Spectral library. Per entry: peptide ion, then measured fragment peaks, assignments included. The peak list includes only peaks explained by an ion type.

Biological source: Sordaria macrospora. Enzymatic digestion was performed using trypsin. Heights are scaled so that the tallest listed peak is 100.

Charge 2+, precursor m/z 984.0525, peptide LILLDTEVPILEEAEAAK
[147.1115, 1] <y1+>;[183.1494, 1] <internal PI-CO>;[199.1801, 27] <a2+>;[211.1445, 1] <internal PI>;[217.0821, 2] <internal DT>;[227.1753, 53] <b2+>;[231.0982, 2] <internal TE>;[289.1871, 2] <y3+>
[312.1558, 2] <internal LDT-H2O>;[328.1139, 3] <internal DTE-H2O>;[330.1662, 5] <internal LDT>;[340.2592, 31] <b3+>;[342.2021, 10] <internal LLD>;[346.1240, 3] <internal DTE>;[418.2311, 3] <y4+>;[425.3480, 2] <a4+>
[443.2530, 5] <internal LLDT>;[445.1907, 4] <internal DTEV>;[453.2702, 3] <internal PILE>;[453.3441, 2] <b4+>;[455.2879, 5] <internal ILLD>;[459.2115, 4] <internal LDTE>;[489.2668, 7] <y5+>;[568.3712, 3] <b5+>
[582.3113, 5] <internal PILEE>;[618.3093, 6] <y6+>;[651.4091, 1] <b6-H2O+>;[653.3506, 9] <internal PILEEA>;[669.4158, 3] <b6+>;[747.3528, 7] <y7+>;[780.4496, 3] <b7-H2O+>;[798.4565, 4] <b7+>
[860.4346, 6] <y8+>;[879.5152, 2] <b8-H2O+>;[973.5191, 1] <y9+>;[1052.5607, 1] <y10-H2O+>;[1070.5721, 100] <y10+>;[1169.6407, 22] <y11+>;[1298.6873, 12] <y12+>;[1382.7073, 1] <y13-NH3+>
[1399.7272, 13] <y13+>;[1496.7336, 2] <y14-H2O+>;[1514.7592, 21] <y14+>
Chance of being right: 0.99

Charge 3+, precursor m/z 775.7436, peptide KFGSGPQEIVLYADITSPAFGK
[185.1648, 12] <internal IV-CO>;[187.1439, 54] <internal IT-CO>;[191.1173, 3] <internal AF-CO>;[204.1339, 17] <y2+>;[207.1123, 9] <internal YA-CO>;[213.1600, 8] <internal IV>;[215.1387, 42] <internal IT>;[219.1127, 3] <internal AF>
[226.1187, 5] <internal PQ>;[235.1079, 8] <internal YA>;[249.1591, 10] <internal LY-CO>;[256.1288, 3] <internal SPA>;[277.1544, 12] <internal LY>;[316.1647, 9] <b3-NH3+>;[350.1348, 17] <internal YAD>;[351.2031, 30] <y3+>
[422.2397, 4] <y4+>;[463.2189, 12] <internal LYAD>;[472.7441, 3] <b9++>;[519.2910, 100] <y5+>;[588.3110, 3] <y6-H2O+>;[606.3240, 64] <y6+>;[707.3726, 92] <y7+>;[831.3993, 54] <b8+>
[918.4642, 4] <y9-NH3+>;[927.4600, 3] <b9-NH3+>;[935.4825, 81] <y9+>;[944.4858, 62] <b9+>;[1006.5188, 62] <y10+>;[1016.5280, 3] <y20-H2O++>;[1043.5493, 80] <b10+>;[1139.6003, 4] <b11-NH3+>
[1156.6390, 56] <b11+>;[1169.5802, 46] <y11+>;[1505.7546, 11] <b14+>;[1506.7472, 15] <b14+ isotope>
Chance of being right: 0.99

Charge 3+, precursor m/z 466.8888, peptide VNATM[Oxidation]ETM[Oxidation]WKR
[102.0553, 12] <Imm-E>;[175.1191, 79] <y1+>;[197.0924, 35] <b2-NH3+>;[214.1187, 60] <b2+>;[268.1294, 6] <b3-NH3+>;[285.1559, 11] <b3+>;[303.2131, 19] <y2+>;[369.1879, 13] <y5++>
[378.1329, 7] <internal TM[Oxidation]E>;[424.7051, 9] <y6-H2O++>;[433.7079, 6] <y6++>;[475.2316, 69] <y7-CH4SO++>;[489.2908, 34] <y3+>;[507.2304, 43] <y7++>;[548.7510, 16] <y8-H2O++>;[557.7551, 39] <y8++>
[561.2756, 65] <y9-CH4SO++>;[572.3318, 21] <y4-CH4SO+>;[584.2701, 14] <y9-H2O++>;[593.2740, 36] <y9++>;[636.3268, 22] <y4+>;[641.2919, 7] <y10-H2O++>;[641.7855, 19] <y10-NH3++>;[673.3762, 38] <y5-CH4SO+>
[737.3757, 44] <y5+>;[802.4191, 40] <y6-CH4SO+>;[866.4246, 55] <y6+>;[949.4555, 45] <y7-CH4SO+>;[1013.4432, 23] <y7+>;[1050.4994, 100] <y8-CH4SO+>;[1114.4907, 6] <y8+>;[1299.5786, 28] <y10+>
Chance of being right: 0.99